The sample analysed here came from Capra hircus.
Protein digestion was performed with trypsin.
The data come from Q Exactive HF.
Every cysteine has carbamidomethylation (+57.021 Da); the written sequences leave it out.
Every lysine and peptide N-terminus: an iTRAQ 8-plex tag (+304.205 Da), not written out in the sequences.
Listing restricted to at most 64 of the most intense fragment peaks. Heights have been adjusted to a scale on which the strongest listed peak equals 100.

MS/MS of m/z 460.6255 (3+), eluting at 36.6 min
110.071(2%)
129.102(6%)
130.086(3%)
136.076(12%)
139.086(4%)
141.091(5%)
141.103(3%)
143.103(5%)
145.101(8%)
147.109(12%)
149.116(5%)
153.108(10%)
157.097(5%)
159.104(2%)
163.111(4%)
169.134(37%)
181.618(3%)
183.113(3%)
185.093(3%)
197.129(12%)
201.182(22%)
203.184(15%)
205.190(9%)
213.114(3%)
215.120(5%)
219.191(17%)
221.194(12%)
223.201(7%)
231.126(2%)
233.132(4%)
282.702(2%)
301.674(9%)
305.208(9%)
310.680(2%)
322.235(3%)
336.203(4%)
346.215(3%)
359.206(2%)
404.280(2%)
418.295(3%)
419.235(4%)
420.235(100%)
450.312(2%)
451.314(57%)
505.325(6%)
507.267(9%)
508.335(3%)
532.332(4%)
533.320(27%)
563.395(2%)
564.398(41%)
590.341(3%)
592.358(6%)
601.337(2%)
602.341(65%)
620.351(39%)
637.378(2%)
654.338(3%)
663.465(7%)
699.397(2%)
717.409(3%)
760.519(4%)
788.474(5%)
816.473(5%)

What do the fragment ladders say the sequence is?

The precursor appears at m/z 460.6255 with charge 3+; its neutral mass is 1378.855 Da.

Here is the y series, read from the C-terminus and starting from water plus a proton (19.018):
y1 451.314: +432.296 = K(+304.21)
y2 564.398: +113.084 = L/I
y3 663.465: +99.067 = V
y4 760.519: +97.054 = P
Taking the last y ion from MH+ leaves 619.34 = a mass that would fit E + W, after taking off the terminal +304.21

With a proton (1.007) as the starting point, the b ladder from the N-terminus reads:
b1 420.235: +419.228 = D with the terminal +304.21
b2 533.320: +113.085 = L/I
b3 620.351: +87.031 = S
b4 717.409: +97.058 = P
b5 816.473: +99.064 = V
Whole peptide (MH+, less water) minus the last b ion: 545.38 = a mass that would fit K(+304.21) + L/I

The peptide assignment is DISPVLK, for which the calculated mass is 1378.865 Da. The ladders do not distinguish L from I.

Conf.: very likely
Assignments: 420.235 is b1 | 602.341 is b3-H2O | 451.314 is y1 | 564.398 is y2 | 620.351 is b3 | 169.134 is int PV-CO | 533.320 is b2 | 197.129 is int PV | 305.208 is whole tag | 663.465 is y3 | 592.358 is a3 | 505.325 is a2 | 816.473 is b5 | 788.474 is a5 | 760.519 is y4 | 717.409 is b4 | 699.397 is b4-H2O | 282.702 is y2 2+